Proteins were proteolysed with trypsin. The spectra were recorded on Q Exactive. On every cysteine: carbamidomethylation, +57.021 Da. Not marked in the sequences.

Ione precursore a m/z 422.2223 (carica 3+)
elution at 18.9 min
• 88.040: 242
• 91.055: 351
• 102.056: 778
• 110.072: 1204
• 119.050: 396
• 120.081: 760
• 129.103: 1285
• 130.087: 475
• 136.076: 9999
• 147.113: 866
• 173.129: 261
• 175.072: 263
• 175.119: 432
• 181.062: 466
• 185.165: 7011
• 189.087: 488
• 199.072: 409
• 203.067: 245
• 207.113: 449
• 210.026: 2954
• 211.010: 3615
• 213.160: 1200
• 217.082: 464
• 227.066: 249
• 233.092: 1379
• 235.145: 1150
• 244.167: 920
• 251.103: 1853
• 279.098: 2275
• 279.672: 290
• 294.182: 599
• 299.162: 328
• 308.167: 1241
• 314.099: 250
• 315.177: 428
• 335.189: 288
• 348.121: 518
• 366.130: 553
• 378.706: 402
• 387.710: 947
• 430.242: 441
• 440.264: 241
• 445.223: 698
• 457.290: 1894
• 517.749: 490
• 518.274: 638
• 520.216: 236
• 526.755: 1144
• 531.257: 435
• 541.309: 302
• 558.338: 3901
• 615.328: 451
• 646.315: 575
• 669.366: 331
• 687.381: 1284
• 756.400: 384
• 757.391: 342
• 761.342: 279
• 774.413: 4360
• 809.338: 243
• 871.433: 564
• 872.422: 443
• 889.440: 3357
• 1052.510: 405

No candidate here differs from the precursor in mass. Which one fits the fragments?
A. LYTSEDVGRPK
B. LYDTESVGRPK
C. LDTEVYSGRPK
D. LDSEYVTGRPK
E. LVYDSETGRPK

Select E (LVYDSETGRPK). b and y ions matched: 3 for A, 3 for B, 3 for C, 5 for D and 13 for E.

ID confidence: 99%
Matched peaks: 147.11 = y1, 244.17 = y2, 457.29 = y4, 558.34 = y5, 279.67 = y5++, 687.38 = y6, 774.41 = y7, 387.71 = y7++, 889.44 = y8, 445.22 = y8++, 1052.51 = y9, 526.76 = y9++, 213.16 = b2, 129.10 = y1-H2O, 130.09 = y1-NH3, 440.26 = y4-NH3, 541.31 = y5-NH3, 669.37 = y6-H2O, 335.19 = y6-H2O++, 756.40 = y7-H2O, 757.39 = y7-NH3, 378.71 = y7-H2O++, 871.43 = y8-H2O, 872.42 = y8-NH3, 517.75 = y9-H2O++, 185.17 = a2, 175.07 = int DS-CO, 189.09 = int SE-CO, 199.07 = int SE-H2O, 203.07 = int DS, 217.08 = int SE, 251.10 = int YD-CO, 279.10 = int YD, 315.18 = int TGR, 348.12 = int YDS-H2O, 366.13 = int YDS, 88.04 = immonium D, 102.06 = immonium E, 136.08 = immonium Y